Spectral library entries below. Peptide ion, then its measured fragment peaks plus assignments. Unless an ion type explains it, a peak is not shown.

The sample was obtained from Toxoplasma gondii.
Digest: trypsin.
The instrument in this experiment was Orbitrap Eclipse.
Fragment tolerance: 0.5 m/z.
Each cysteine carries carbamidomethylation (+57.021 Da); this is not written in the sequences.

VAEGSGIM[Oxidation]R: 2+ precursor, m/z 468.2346
86.04 15 imm L/I
143.11 100 a2
171.10 82 b2
175.16 18 y1
290.23 15 y5^2
322.21 24 y2
435.43 12 y3
459.54 17 prec-H2O^2
492.28 22 y4
579.34 15 y5
636.41 69 y6
637.43 17 y6 13C
765.43 61 y7
766.42 30 y7 13C
836.52 47 y8
837.48 16 y8 13C
Confidence in the match: very high, 99%

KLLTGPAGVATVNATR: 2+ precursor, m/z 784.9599
175.16 28 y1
224.22 9 b2-H2O
242.22 10 b2
327.30 12 a3
337.30 20 b3-H2O
355.34 35 b3
438.41 22 b4-H2O
456.38 23 b4
495.39 10 b5-H2O
513.46 24 b5
529.01 18 y11^2
557.52 16 y12^2
608.02 9 y13^2
661.44 16 y6
664.66 16 y14^2
732.52 41 y7
733.48 14 y7 13C
776.35 67 prec-H2O^2
831.57 15 y8
888.59 41 y9
889.62 14 y9 13C
959.67 11 y10
1056.75 86 y11
1057.74 40 y11 13C
1113.76 100 y12
1114.74 51 y12 13C
1214.82 97 y13
1215.82 48 y13 13C
1327.89 37 y14
1328.93 25 y14 13C
1394.86 11 b15
1440.99 15 y15
Confidence in the match: very high, 99%